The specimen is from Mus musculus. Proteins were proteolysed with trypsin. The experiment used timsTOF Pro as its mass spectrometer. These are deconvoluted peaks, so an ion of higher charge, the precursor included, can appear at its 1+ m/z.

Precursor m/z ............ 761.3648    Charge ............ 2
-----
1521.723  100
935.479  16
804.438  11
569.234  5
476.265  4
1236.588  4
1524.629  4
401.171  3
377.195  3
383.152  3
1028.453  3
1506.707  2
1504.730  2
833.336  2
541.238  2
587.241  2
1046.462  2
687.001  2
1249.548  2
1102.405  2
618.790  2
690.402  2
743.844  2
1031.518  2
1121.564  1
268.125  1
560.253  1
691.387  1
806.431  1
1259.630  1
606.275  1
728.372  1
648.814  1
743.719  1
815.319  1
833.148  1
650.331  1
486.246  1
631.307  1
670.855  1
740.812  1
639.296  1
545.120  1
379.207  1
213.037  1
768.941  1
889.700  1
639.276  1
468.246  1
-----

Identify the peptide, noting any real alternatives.
EGVDWMNK(+86.04)VMAR (strong)

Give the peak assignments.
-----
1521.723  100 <precursor>
935.479  16 <y7>
804.438  11 <y6>
569.234  5 <b5-H2O>
476.265  4 <y4>
1236.588  4 <y9>
1524.629  4 <unassigned>
401.171  3 <b4>
377.195  3 <y3>
383.152  3 <b4-H2O>
1028.453  3 <b8-H2O>
1506.707  2 <unassigned>
1504.730  2 <unassigned>
833.336  2 <unassigned>
541.238  2 <unassigned>
587.241  2 <b5>
1046.462  2 <b8>
687.001  2 <unassigned>
1249.548  2 <unassigned>
1102.405  2 <unassigned>
618.790  2 <y9 2+>
690.402  2 <y5>
743.844  2 <unassigned>
1031.518  2 <unassigned>
1121.564  1 <y8>
268.125  1 <b3-H2O>
560.253  1 <unassigned>
691.387  1 <unassigned>
806.431  1 <unassigned>
1259.630  1 <unassigned>
606.275  1 <unassigned>
728.372  1 <unassigned>
648.814  1 <unassigned>
743.719  1 <unassigned>
815.319  1 <unassigned>
833.148  1 <unassigned>
650.331  1 <unassigned>
486.246  1 <unassigned>
631.307  1 <unassigned>
670.855  1 <unassigned>
740.812  1 <unassigned>
639.296  1 <unassigned>
545.120  1 <unassigned>
379.207  1 <unassigned>
213.037  1 <unassigned>
768.941  1 <unassigned>
889.700  1 <unassigned>
639.276  1 <unassigned>
468.246  1 <y7 2+>
-----